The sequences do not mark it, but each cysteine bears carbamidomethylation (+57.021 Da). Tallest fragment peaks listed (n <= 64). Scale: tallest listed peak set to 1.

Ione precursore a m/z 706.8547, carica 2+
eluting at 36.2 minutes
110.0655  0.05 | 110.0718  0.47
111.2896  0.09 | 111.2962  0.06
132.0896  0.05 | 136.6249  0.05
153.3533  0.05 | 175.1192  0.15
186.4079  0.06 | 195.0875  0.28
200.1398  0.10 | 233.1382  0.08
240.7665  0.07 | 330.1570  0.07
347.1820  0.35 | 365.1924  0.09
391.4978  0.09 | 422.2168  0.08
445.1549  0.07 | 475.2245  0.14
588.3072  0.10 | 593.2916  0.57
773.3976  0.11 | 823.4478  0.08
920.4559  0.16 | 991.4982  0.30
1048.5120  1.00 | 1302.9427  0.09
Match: NIHGAFNALGGADR
Confidence: 99%
Elemental formula: C60H93N21O19
Monoisotopic mass: 1411.6957 Da
Mass error: -0.6 ppm
Explained intensity: 80%
Source protein: Endoplasmic reticulum-Golgi intermediate compartment protein 1 (ERGIC1, Q969X5)
Taxon: Homo sapiens
Measured neutral mass: 1411.695 Da
Assigned peaks:
110.0655  0.05 [unassigned] | 110.0718  0.47 [immonium H]
111.2896  0.09 [unassigned] | 111.2962  0.06 [unassigned]
132.0896  0.05 [unassigned] | 136.6249  0.05 [unassigned]
153.3533  0.05 [unassigned] | 175.1192  0.15 [y1]
186.4079  0.06 [unassigned] | 195.0875  0.28 [internal-HG]
200.1398  0.10 [a2] | 233.1382  0.08 [unassigned]
240.7665  0.07 [unassigned] | 330.1570  0.07 [unassigned]
347.1820  0.35 [b3-H2O] | 365.1924  0.09 [b3]
391.4978  0.09 [unassigned] | 422.2168  0.08 [b4]
445.1549  0.07 [unassigned] | 475.2245  0.14 [y5]
588.3072  0.10 [y6] | 593.2916  0.57 [y12²⁺]
773.3976  0.11 [y8] | 823.4478  0.08 [unassigned]
920.4559  0.16 [y9] | 991.4982  0.30 [y10]
1048.5120  1.00 [y11] | 1302.9427  0.09 [unassigned]

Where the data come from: The specimen is from Homo sapiens. The peptide ions were fragmented by HCD.